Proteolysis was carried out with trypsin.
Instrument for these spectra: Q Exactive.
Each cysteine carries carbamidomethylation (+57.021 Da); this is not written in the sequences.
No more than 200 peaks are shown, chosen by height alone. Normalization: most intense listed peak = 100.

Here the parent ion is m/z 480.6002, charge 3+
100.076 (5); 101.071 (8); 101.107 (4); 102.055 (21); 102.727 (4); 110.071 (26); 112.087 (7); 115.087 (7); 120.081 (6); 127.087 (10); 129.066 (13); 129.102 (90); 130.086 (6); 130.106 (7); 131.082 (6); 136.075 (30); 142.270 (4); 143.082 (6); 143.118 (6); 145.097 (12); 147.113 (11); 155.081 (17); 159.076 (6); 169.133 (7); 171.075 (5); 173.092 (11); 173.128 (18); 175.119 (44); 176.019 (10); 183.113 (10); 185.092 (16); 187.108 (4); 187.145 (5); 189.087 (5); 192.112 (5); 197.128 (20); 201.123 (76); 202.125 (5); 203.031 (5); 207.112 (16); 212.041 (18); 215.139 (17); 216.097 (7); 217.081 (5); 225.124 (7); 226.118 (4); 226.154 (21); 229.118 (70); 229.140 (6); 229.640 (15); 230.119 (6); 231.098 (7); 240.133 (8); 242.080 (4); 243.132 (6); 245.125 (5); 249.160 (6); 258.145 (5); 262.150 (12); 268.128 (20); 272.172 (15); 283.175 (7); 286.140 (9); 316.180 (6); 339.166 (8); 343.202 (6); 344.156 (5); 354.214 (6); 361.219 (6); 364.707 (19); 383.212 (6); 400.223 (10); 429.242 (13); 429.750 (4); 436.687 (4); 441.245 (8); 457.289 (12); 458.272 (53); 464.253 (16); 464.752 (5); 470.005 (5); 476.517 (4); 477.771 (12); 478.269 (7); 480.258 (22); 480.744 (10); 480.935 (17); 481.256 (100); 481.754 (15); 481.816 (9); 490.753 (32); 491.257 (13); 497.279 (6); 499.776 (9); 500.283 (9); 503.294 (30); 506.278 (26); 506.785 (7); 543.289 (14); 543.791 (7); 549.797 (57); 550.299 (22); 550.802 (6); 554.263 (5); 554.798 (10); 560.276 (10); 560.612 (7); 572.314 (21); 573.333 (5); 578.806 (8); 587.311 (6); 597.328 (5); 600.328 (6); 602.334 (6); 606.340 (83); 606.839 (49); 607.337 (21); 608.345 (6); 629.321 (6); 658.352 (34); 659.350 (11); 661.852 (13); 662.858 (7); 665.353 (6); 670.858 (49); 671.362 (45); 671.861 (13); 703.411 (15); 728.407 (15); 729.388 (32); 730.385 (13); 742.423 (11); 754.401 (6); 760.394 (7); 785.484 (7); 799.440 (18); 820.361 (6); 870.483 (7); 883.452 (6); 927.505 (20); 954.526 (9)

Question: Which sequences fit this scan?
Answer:
1) VELSGPKAAEPVSR (prob. 99%)

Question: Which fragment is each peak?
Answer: 606.340 = y12++, 201.123 = a2, 229.118 = b2, 549.797 = y11++, 458.272 = y4, 670.858 = y13++, 606.839 = y12++ 13C, 671.362 = y13++ 13C, 175.119 = y1, 658.352 = y6, 729.388 = y7, 506.278 = y10++, 550.299 = y11++ 13C, 607.337 = y12++ 13C2, 102.055 = E immonium, 226.154 = internal-PK, 197.128 = internal-PV, 215.139 = internal-EL-CO, 155.081 = internal-GP, 229.640 = y4++, 661.852 = y13-H2O++, 730.385 = y7 13C, 429.242 = y8++, 671.861 = y13++ 13C2, 477.771 = y9++, 262.150 = y2, 659.350 = y6 13C, 127.087 = internal-GP-CO, 954.526 = y9, 240.133 = internal-LSG-H2O, 441.245 = y4-NH3, 506.785 = y10++ 13C, 225.124 = internal-EL-H2O, 478.269 = y9++ 13C, 115.087 = internal-AA-CO, 169.133 = internal-PV-CO, 283.175 = internal-GPK, 112.087 = R-NH3 immonium, 143.082 = internal-AA, 230.119 = b2 13C, 550.802 = y11++ 13C2, 354.214 = internal-GPKA, 497.279 = y10-H2O++, 361.219 = y3, 587.311 = y5, 383.212 = b8-NH3++, 243.132 = internal-EL, 597.328 = y12-H2O++, 245.125 = y2-NH3, 258.145 = internal-LSG, 202.125 = a2 13C, 187.108 = internal-VS, 101.107 = K immonium

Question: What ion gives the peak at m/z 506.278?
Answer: The ion y10++ accounts for m/z 506.278: the last 10 residues (GPKAAEPVSR), charge 2+.

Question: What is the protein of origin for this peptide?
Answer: Septin-9 (SEPTIN9, Q9UHD8, Homo sapiens), residues 93 to 106.

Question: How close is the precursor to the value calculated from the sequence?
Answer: Calc. m/z 480.5999, error +0.5 ppm.